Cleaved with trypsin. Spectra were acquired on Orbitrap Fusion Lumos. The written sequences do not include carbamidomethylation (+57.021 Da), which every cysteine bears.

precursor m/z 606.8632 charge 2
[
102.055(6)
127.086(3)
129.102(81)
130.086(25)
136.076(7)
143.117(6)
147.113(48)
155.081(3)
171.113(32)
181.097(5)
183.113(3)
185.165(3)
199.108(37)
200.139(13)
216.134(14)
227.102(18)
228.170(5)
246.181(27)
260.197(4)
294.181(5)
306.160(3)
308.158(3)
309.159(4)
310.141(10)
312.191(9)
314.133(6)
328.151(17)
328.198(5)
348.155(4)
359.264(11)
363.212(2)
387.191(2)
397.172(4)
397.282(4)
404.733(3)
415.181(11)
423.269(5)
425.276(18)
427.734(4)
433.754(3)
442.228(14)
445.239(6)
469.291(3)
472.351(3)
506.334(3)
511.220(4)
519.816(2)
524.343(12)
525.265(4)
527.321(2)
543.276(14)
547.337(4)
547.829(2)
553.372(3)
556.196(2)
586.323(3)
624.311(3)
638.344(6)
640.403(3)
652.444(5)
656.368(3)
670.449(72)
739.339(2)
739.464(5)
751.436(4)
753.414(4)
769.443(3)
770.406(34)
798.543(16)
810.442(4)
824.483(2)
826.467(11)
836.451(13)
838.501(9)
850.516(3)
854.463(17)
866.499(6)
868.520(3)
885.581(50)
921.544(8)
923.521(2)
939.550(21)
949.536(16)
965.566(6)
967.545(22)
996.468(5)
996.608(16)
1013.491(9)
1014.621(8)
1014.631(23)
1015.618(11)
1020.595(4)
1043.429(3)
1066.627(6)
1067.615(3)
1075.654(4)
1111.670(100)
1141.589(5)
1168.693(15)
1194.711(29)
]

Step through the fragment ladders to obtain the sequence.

Converting the precursor at m/z 606.8632 (2+) to neutral mass gives 1211.712 Da.

Stepping through the y ions from the C-terminus, beginning from water plus a proton (19.018):
y1 147.113: +128.095 = K
y2 246.181: +99.068 = V
y3 359.264: +113.083 = L/I
y4 472.351: +113.087 = L/I
y6 670.449: +198.098 = possibly P + T (order not shown)
y7 798.543: +128.094 = K
y8 885.581: +87.038 = S
y9 1014.621: +129.040 = E
y10 1111.670: +97.049 = P
From the last y ion up to MH+: 101.05 = T

Here is the b series, read from the N-terminus and starting from a proton (1.007):
b2 199.108: +198.101 = possibly P + T (order not shown)
b3 328.151: +129.043 = E
b4 415.181: +87.030 = S
b5 543.276: +128.095 = K
b(n) 854.463: +311.187 = a gap (residues unknown)
b(n) 967.545: +113.082 = L/I
Beyond the last b ion, up to the whole peptide (MH+, less water): 227.16 = possibly K + V (order not shown)

Together the steps give TPESK[gap 198.098]LLVK, with each open stretch written as its mass. I and L are not distinguished.

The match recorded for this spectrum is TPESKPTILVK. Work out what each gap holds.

198.098 Da is PT, whose residues add up to 198.100.
The whole peptide comes to 1211.713 Da, against 1211.712 measured.

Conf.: firm, 99%
Marked peaks: 147.113: y1 | 246.181: y2 | 359.264: y3 | 472.351: y4 | 670.449: y6 | 798.543: y7 | 885.581: y8 | 1014.621: y9 | 1111.670: y10 | 199.108: b2 | 328.151: b3 | 415.181: b4 | 543.276: b5 | 854.463: b8 | 427.734: b8(2+) | 967.545: b9 | 129.102: y1-H2O | 130.086: y1-NH3 | 228.170: y2-H2O | 652.444: y6-H2O | 996.608: y9-H2O | 547.337: y10-H2O(2+) | 547.829: y10-NH3(2+) | 181.097: b2-H2O | 310.141: b3-H2O | 397.172: b4-H2O | 525.265: b5-H2O | 836.451: b8-H2O | 949.536: b9-H2O | 171.113: a2 | 826.467: a8 | 939.550: a9 | 216.134: internal SK | 227.102: internal PE | 294.181: internal PTI-H2O | 312.191: internal PTI | 314.133: internal PES | 425.276: internal PTIL | 442.228: internal PESK | 524.343: internal PTILV | 102.055: imm(E)